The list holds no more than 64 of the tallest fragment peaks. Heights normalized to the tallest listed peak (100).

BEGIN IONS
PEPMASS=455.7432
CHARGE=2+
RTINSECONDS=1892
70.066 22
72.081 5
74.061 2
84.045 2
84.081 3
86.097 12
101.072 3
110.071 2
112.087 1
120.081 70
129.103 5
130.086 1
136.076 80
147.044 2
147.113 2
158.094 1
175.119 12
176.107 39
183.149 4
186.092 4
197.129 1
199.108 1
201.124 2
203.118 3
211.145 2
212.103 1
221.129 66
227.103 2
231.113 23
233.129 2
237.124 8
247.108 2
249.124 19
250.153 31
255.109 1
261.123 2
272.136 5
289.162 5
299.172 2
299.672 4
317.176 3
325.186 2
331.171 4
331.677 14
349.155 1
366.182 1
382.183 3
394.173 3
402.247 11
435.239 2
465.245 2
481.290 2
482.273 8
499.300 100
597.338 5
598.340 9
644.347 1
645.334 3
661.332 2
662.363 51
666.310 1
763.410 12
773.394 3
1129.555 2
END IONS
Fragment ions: 70.066 [immonium P]; 74.061 [immonium T]; 86.097 [immonium L/I]; 112.087 [immonium R-NH3]; 120.081 [immonium F]; 136.076 [immonium Y]; 158.094 [y1-NH3]; 175.119 [y1]; 183.149 [internal PI-CO]; 211.145 [internal PI]; 221.129 [a2]; 231.113 [b2-H2O]; 233.129 [internal YP-CO]; 249.124 [b2]; 250.153 [y4(2+)]; 261.123 [internal YP]; 272.136 [y2-NH3]; 289.162 [y2]; 325.186 [internal PIN]; 394.173 [b3-H2O]; 402.247 [y3]; 481.290 [y4-H2O]; 482.273 [y4-NH3]; 499.300 [y4]; 645.334 [y5-NH3]; 662.363 [y5]; 763.410 [y6]
Best match: FTYPINR, 99%
Modifications: none | Elemental formula: C43H63N11O11 | Calculated monoisotopic mass: 909.4709 Da | Bonds covered: 6 of 6 | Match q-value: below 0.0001 | Source protein: Uncharacterized protein (SMACR_04984, A0A8S8ZHB5) | Protein positions: 78-84 | Protein's organism: Sordaria macrospora | Measured neutral mass: 909.472 Da

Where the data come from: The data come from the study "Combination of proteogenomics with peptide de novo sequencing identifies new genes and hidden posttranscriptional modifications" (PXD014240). The sample was taken from Sordaria macrospora. The peptides result from digestion with trypsin.